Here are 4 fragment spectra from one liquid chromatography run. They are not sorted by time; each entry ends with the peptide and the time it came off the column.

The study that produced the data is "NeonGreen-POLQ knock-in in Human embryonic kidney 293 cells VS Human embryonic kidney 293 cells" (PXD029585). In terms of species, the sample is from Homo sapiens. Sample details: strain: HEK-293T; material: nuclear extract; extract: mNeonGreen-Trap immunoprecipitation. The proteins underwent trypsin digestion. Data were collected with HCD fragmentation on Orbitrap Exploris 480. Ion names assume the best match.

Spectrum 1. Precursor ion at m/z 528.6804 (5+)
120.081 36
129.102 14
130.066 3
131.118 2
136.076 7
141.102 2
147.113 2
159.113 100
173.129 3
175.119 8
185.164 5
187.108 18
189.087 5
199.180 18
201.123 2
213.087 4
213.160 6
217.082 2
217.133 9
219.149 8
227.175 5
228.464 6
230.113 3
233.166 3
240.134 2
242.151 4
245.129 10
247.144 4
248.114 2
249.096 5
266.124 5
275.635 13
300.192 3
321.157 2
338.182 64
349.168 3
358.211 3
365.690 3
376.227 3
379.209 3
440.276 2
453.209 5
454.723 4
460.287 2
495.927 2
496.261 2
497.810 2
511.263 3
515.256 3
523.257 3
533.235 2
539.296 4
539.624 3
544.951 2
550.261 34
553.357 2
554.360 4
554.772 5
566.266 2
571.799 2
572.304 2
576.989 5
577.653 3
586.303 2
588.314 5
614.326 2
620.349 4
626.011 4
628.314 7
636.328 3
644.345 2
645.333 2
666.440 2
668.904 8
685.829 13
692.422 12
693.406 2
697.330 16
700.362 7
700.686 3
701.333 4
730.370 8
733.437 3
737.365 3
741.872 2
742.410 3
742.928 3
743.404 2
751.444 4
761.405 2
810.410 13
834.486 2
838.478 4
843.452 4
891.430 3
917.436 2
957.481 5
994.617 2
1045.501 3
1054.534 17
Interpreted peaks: 120.081: immonium F | 136.076: immonium Y | 159.113: a2 | 175.119: y1 | 185.164: int(VL-CO) | 187.108: b2 | 199.180: int(LL-CO) | 213.087: int(PD) | 213.160: int(VL) | 217.133: int(PF-CO) | 227.175: int(LL) | 242.151: int(LQ) | 245.129: int(PF) | 266.124: int(QH) | 275.635: y4++ | 300.192: b3 | 321.157: y2-NH3 | 338.182: y2 | 349.168: y5++ | 358.211: int(PFL) | 379.209: int(LQH) | 453.209: y3 | 533.235: y4-NH3 | 550.261: y4 | 697.330: y5 | 741.872: y12++ | 810.410: y6 | 957.481: y7 | 1054.534: y8
Assignment: SVLLQHQLTHGNEKPFLFPDYR (99%)
Elution time: 58.0 minutes

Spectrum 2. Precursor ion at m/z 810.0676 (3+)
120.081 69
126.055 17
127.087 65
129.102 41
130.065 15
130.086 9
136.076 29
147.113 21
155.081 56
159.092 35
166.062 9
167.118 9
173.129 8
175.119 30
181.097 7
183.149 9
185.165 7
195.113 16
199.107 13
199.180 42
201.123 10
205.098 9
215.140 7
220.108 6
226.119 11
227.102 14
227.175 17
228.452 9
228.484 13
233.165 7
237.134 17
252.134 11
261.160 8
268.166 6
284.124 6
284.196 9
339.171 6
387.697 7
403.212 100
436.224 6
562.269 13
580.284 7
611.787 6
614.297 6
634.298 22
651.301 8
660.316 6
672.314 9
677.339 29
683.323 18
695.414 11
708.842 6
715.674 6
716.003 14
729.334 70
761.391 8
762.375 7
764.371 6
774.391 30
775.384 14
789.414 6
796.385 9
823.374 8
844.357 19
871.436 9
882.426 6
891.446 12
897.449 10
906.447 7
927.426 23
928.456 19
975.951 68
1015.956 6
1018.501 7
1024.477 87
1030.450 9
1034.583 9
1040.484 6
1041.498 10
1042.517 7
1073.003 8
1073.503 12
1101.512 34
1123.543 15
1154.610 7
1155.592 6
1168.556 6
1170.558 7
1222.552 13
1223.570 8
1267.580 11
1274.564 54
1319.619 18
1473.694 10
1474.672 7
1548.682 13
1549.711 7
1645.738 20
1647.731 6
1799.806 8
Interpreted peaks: 120.081: immonium F | 127.087: int(GP-CO) | 155.081: int(GP) | 159.092: immonium W | 167.118: int(PP-CO) | 175.119: y1 | 195.113: int(PP) | 199.180: a2 | 227.175: b2 | 252.134: int(GPP) | 268.166: int(LGP) | 284.196: b3 | 403.212: y3 | 580.284: int(PPRGGD) | 672.314: y6 | 715.674: y20+++ | 716.003: y20+++ isotope | 729.334: y7 | 844.357: y8 | 927.426: y17++ | 975.951: y18++ | 1015.956: y19-NH3++ | 1024.477: y19++ | 1030.450: y9 | 1073.003: y20++ | 1073.503: y20++ isotope | 1101.512: y21++ | 1274.564: y11
Assignment: LLGPPPPPRGGDPFWDGPGDPMR (99%)
Elution time: 71.7 minutes

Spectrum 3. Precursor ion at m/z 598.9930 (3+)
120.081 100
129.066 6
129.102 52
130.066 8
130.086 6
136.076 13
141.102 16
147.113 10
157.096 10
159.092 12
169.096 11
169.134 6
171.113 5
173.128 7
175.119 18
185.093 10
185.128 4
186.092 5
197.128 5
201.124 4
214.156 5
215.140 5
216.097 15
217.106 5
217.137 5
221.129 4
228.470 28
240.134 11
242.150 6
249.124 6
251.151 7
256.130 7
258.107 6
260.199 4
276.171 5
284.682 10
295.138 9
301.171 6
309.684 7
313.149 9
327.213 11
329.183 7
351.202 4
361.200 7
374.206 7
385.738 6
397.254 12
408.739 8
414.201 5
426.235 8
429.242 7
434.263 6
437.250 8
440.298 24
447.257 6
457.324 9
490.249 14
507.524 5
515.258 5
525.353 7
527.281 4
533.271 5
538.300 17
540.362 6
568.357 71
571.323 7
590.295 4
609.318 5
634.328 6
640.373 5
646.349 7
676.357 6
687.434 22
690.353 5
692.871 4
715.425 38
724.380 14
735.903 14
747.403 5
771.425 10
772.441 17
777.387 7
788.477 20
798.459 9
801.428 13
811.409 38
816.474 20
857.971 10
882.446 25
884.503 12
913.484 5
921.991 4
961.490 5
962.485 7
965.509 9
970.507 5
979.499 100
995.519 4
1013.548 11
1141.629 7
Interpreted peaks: 120.081: immonium F | 136.076: immonium Y | 141.102: int(PA-CO) | 159.092: immonium W | 169.096: int(PA) | 171.113: int(AV) | 175.119: y1 | 214.156: int(LQ-CO) | 221.129: int(FT-CO) | 242.150: int(LQ) | 249.124: int(FT) | 256.130: int(PAS) | 276.171: b5-NH3++ | 284.682: b5++ | 327.213: b3 | 408.739: b7++ | 437.250: y3 | 440.298: b4 | 490.249: y8++ | 538.300: y4 | 540.362: a5 | 568.357: b5 | 687.434: a6 | 715.425: b6 | 724.380: y5 | 788.477: a7 | 798.459: b7-H2O | 811.409: y6 | 816.474: b7 | 882.446: y7 | 961.490: y8-H2O | 979.499: y8
Assignment: RAVLQFTPASWTYVR (99%)
Elution time: 67.8 minutes

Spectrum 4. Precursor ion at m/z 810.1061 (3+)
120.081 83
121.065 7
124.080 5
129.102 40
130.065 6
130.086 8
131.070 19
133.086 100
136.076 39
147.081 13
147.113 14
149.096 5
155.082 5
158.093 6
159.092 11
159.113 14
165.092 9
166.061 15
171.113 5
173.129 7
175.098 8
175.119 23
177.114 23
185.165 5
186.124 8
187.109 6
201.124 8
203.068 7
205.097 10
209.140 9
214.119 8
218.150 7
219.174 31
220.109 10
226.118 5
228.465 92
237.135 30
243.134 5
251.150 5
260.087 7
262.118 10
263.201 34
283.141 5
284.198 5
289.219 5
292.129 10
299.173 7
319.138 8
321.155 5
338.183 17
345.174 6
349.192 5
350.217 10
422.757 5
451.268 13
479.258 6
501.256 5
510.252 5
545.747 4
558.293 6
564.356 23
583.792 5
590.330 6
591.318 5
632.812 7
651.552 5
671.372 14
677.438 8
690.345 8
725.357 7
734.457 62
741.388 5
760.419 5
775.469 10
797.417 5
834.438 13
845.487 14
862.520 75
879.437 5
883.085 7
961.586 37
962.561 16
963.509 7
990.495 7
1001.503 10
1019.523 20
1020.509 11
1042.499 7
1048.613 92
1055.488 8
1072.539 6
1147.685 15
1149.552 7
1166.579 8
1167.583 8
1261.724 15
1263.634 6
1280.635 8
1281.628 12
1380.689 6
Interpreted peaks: 120.081: immonium F | 136.076: immonium Y | 158.093: y1-NH3 | 159.113: int(VS-CO) | 171.113: int(GI) | 175.119: y1 | 186.124: int(KG) | 187.109: int(VS) | 203.068: b2 | 205.097: int(GF) | 214.119: int(NV) | 260.087: b3 | 262.118: int(FN) | 284.198: int(GII) | 292.129: int(YQ) | 299.173: int(QGI) | 321.155: y2-NH3 | 338.183: y2 | 451.268: y3 | 501.256: b10-H2O++ | 510.252: b10++ | 558.293: b6 | 564.356: y4 | 583.792: b11++ | 671.372: b7 | 677.438: y5 | 690.345: b13++ | 725.357: b14-NH3++ | 734.457: y6 | 834.438: b8 | 845.487: y7-NH3 | 862.520: y7 | 961.586: y8 | 1001.503: b10-H2O | 1019.523: b10 | 1048.613: y9 | 1147.685: y10 | 1149.552: b11-NH3 | 1166.579: b11 | 1167.583: b11 isotope | 1261.724: y11 | 1280.635: b12 | 1281.628: b12 isotope
Assignment: SDGIKGLYQGFNVSVQGIIIYR selected as M+1 (90%)
Elution time: 114.8 minutes